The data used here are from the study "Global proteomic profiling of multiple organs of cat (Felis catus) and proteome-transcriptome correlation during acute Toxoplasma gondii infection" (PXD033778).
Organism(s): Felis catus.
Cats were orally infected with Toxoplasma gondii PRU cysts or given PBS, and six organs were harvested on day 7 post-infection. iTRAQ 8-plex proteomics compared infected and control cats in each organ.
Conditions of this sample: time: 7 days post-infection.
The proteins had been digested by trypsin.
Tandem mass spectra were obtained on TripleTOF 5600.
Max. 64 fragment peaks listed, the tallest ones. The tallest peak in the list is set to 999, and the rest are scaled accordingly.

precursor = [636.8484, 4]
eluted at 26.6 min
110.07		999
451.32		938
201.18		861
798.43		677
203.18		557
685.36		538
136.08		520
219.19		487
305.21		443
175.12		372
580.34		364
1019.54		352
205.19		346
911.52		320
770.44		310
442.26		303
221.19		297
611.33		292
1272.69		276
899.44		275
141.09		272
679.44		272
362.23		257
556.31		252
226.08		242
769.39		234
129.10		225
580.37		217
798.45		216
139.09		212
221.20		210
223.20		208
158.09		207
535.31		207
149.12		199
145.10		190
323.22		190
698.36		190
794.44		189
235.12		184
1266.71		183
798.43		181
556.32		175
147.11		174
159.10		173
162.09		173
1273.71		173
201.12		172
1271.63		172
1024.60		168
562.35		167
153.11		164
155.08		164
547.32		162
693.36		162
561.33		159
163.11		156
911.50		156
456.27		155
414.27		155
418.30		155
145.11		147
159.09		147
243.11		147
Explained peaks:
m/z 451.32: y1
m/z 580.37: y2
m/z 679.44: y3
m/z 556.32: b2
m/z 685.36: b3
m/z 798.43: b4
m/z 911.52: b5
m/z 456.27: b5++
m/z 1024.60: b6
m/z 1266.71: b8
m/z 562.35: y2-H2O
m/z 1019.54: y6-NH3
m/z 414.27: a1
m/z 770.44: a4
m/z 110.07: immonium H
m/z 305.21: tag ion
Possible peptides: {"[+304.2054]-HNELLLNQEINQDVEK[+304.2054]": "99%"}
Mods: an iTRAQ 8-plex tag on the N-terminus and an iTRAQ 8-plex tag on K16 | Calculated monoisotopic mass: 2543.3805 Da | Precursor error: -6.3 ppm | Explained intensity: 34% | Backbone bonds with an ion: 9 of 15 | Source protein: Spectrin repeat containing nuclear envelope protein 2 (SYNE2, A0ABI7ZTI8) | Location: 2965-2980 | Taxon: Felis catus | Precursor neutral mass: 2543.364 Da | Residues the ladder does not order: H1-N2, N7-Q8, E9-D13